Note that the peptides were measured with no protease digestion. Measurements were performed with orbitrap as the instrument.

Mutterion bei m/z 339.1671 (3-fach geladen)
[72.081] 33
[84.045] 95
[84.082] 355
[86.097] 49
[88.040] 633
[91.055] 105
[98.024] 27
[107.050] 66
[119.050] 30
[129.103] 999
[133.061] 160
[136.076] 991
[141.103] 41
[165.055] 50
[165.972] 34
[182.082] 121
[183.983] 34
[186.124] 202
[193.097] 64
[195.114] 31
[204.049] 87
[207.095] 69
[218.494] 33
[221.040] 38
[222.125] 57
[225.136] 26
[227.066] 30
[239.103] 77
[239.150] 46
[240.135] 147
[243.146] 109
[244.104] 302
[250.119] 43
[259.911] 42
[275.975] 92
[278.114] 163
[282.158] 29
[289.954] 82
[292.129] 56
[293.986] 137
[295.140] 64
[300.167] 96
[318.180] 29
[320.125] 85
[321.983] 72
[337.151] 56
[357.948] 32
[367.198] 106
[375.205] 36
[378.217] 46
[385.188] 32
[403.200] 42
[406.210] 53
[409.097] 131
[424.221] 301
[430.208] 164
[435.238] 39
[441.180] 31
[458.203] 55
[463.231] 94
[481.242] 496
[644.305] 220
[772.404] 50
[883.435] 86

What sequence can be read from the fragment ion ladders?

For the precursor at m/z 339.1671 in charge state 3+, the neutral mass is 1014.479 Da.

y ladder, read from the C-terminal end, beginning with water plus a proton (19.018):
y1 182.082: +163.064 = Y
y2 239.103: +57.021 = G
y3 367.198: +128.095 = K
y4 424.221: +57.023 = G
y5 481.242: +57.021 = G
y6 644.305: +163.063 = Y
y7 772.404: +128.099 = K
What is left from the last y ion to MH+: 243.08 = possibly D + Q, or E + N, or G + W

Result: [243.08]KYGGKGY, incomplete where a mass is shown.

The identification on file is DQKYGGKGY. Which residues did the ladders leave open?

DQ accounts for the 243.08 gap (calc. 243.086).
Whole peptide: calculated 1014.477 Da, measured 1014.479.

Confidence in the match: near certain
Assigned peaks: 84.045: Imm-Q-17, 84.082: Imm-K-17, 88.040: a1, 136.076: Imm-Y, 182.082: y1, 227.066: b2-17, 239.103: y2, 243.146: GGK internal, 278.114: YGG internal, 300.167: GGKG internal, 367.198: y3, 406.210: y4-18, 424.221: y4, 481.242: y5, 644.305: y6, 772.404: y7, 883.435: y8-17